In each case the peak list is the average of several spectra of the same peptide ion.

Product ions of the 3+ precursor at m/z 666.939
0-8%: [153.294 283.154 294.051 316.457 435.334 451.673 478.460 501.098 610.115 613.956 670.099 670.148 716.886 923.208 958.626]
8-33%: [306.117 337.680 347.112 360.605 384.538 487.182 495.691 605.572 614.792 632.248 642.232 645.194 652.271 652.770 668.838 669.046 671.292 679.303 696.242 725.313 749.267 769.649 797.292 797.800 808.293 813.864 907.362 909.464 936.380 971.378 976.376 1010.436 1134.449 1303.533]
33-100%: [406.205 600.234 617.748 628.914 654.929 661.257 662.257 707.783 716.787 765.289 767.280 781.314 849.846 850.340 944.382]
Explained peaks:
| m/z | ion |
|---|---|
| 765.289 | y7 |
| 628.914 | y18³⁺ |
| 617.748 | b12²⁺ |
| 716.787 | y14²⁺ |
| 781.314 | y15²⁺ |
| 661.257 | precursor-NH3³⁺ |
| 850.340 | y16²⁺ iso1 |
| 406.205 | y4 |
| 767.280 | b7 |
| 849.846 | y16²⁺ |
| 707.783 | y14-H2O²⁺ |
| 347.112 | internal-DSSG |
| 797.800 | b15²⁺ iso1 |
| 797.292 | b15²⁺ |
| 652.770 | y13²⁺ iso1 |
| 936.380 | b9-NH3 |
| 749.267 | b7-H2O |
| 632.248 | y6-H2O |
| 1303.533 | y13 |
| 971.378 | y9-H2O |
| 696.242 | b6 |
| 652.271 | y13²⁺ |
| 907.362 | y17²⁺ |
| 451.673 | y8²⁺ |
Peptide candidates:
- NADHEEAVSGSHDEDSSGR	0.99
PTMs: none | Chemical formula: C76H115N27O37 | Cleavages seen: 10 of 18 | Order taken from the database: V8-S11, D13-D15, S16-R19

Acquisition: Species sampled: Zea mays. Fragmented by CID.